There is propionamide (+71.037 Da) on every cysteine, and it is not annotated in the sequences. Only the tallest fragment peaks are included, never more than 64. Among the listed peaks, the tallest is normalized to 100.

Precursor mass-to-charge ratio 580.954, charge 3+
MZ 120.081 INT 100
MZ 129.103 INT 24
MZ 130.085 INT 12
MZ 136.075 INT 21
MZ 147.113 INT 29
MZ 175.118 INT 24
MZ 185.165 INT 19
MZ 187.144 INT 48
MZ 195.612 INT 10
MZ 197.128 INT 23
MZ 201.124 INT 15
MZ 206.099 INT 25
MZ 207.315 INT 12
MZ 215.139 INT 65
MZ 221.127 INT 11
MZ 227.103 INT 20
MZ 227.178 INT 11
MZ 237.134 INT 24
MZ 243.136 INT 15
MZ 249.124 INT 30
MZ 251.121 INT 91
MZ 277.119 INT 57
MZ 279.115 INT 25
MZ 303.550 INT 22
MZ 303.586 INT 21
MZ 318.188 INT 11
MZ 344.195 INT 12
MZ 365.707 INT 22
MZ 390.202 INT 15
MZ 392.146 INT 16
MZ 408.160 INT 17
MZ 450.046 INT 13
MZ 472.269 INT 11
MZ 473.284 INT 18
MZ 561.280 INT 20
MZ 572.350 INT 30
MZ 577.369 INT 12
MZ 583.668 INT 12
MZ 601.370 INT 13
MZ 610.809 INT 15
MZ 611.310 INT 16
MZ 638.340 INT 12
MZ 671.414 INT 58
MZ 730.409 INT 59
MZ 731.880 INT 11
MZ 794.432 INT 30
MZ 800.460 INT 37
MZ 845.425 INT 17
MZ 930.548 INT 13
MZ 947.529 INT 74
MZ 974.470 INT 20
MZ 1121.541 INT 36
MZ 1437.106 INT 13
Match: MFEIVFEDPKTAGEK (confidence 0.99)
Molecular formula: C79H121N17O25S | Calculated mass: 1739.8440 Da | Matched intensity: 39% | Cleavages seen: 8 of 14 | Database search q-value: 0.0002 | Order not fixed by the main ion series: M1-F2, P9-E14
Fragment annotation: [(147.113, "y1"), (730.409, "y7"), (365.707, "y7 2+"), (845.425, "y8"), (974.470, "y9"), (1121.541, "y10"), (561.280, "y10 2+"), (610.809, "y11 2+"), (731.880, "y13 2+"), (279.115, "b2"), (408.160, "b3"), (129.103, "y1-H2O"), (130.085, "y1-NH3"), (251.121, "a2"), (390.202, "internal-FEI"), (392.146, "internal-FED"), (120.081, "imm(F)"), (611.310, "y11 2+ isotope")]
Further peaks fit a co-eluting peptide: LTFEVVNLAR (2+, m/z 581.33): y1 175.118, b2 215.139, y4 473.284, y5 572.350, y6 671.414, y7 800.460, y8 947.529

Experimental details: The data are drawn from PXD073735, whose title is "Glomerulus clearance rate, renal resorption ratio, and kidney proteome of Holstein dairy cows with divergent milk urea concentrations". Source organism: Bos taurus. Protease: trypsin. The mass spectrometer used for acquisition was Q Exactive HF.